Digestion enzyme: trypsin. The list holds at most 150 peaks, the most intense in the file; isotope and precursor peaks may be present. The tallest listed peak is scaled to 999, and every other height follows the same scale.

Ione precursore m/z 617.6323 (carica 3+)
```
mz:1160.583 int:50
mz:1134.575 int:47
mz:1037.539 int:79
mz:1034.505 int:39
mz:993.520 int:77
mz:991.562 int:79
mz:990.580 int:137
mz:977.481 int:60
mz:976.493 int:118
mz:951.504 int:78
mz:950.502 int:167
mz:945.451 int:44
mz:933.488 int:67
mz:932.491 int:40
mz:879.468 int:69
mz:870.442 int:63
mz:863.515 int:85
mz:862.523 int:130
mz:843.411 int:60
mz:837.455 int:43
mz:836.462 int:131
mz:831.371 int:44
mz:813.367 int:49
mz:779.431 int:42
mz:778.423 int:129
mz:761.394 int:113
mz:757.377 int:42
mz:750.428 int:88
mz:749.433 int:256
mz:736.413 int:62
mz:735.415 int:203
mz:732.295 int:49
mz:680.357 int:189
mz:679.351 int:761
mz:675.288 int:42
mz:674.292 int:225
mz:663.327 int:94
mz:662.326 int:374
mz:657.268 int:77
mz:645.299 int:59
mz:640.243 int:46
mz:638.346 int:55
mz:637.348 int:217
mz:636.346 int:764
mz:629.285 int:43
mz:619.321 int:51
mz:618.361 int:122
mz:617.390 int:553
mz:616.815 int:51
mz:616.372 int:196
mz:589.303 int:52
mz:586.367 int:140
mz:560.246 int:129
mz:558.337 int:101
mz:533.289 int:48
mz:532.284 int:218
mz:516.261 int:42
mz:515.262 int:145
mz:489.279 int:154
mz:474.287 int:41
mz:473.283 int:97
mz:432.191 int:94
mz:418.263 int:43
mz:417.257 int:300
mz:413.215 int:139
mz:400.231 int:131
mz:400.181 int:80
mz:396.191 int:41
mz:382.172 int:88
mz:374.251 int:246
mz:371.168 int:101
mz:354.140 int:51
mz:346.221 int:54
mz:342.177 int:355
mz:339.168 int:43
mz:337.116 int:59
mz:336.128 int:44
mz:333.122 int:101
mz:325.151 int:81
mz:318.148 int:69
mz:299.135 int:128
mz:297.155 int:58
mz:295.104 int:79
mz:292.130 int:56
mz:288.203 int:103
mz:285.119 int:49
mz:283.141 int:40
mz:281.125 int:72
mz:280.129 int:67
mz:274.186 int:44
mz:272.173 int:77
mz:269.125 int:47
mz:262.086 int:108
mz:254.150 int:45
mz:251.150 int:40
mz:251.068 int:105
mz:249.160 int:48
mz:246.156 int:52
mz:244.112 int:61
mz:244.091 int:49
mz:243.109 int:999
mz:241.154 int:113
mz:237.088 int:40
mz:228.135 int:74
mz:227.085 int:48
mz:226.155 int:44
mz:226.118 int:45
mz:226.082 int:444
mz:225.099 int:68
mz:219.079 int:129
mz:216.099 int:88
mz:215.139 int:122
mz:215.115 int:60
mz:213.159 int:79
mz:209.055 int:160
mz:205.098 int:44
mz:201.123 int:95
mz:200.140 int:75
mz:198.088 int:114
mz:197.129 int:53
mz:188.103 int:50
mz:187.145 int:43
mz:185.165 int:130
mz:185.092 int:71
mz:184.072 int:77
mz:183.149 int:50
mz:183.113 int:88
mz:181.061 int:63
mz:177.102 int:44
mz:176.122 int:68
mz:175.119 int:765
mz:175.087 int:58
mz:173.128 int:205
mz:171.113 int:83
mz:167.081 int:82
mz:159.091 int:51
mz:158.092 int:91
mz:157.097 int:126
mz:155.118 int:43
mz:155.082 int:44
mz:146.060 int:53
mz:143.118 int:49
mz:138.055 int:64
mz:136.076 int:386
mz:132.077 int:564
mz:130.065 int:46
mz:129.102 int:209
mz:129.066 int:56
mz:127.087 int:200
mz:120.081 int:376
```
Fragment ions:
  120.08 imm(F)
  143.12 int. VA-CO
  157.10 int. PS-CO
  158.09 y1-NH3
  167.08 int. PS-H2O
  171.11 int. VA
  173.13 int. TV-CO
  175.12 y1
  176.12 y1 isotope
  183.11 int. TV-H2O
  185.09 int. PS
  188.10 int. NT-CO
  198.09 int. NT-H2O
  200.14 int. QV-CO
  201.12 int. TV
  215.12 a2
  216.10 int. NT
  219.08 int. AM[Oxidation]
  225.10 b2-H2O
  226.08 b2-NH3
  227.09 b2-NH3 isotope
  228.14 int. QV
  243.11 b2
  244.11 b2 isotope
  262.09 int. M[Oxidation]N
  281.13 int. NPS-H2O
  299.14 int. NPS
  318.15 int. VAM[Oxidation]
  325.15 b3-NH3
  333.12 int. AM[Oxidation]N
  342.18 b3
  346.22 y2
  396.19 b4-NH3
  400.18 int. PSNT
  400.23 y3-NH3
  413.22 b4
  417.26 y3
  418.26 y3 isotope
  432.19 int. VAM[Oxidation]N
  515.26 y4-NH3
  516.26 y4-NH3 isotope
  532.28 y4
  533.29 y4 isotope
  560.25 b5
  589.30 y10++
  657.27 b6-NH3
  662.33 y5-NH3
  663.33 y5-NH3 isotope
  674.29 b6
  679.35 y5
  680.36 y5 isotope
  761.39 y6-NH3
  778.42 y6
  779.43 y6 isotope
  879.47 y7
  976.49 y8-NH3
  993.52 y8
Peptide call: NQVAM[Oxidation]NPSNTVFDAK[Carbamyl]R (prob. 0.90)
Modifications: oxidation on M5 and carbamylation on K15
Formula: C76H123N25O27S
Monoisotopic mass: 1849.8741 Da
Precursor mass error: +0.5 ppm
Share of listed intensity explained: 49%
Residues the ladder does not order: N1-Q2, P7-S8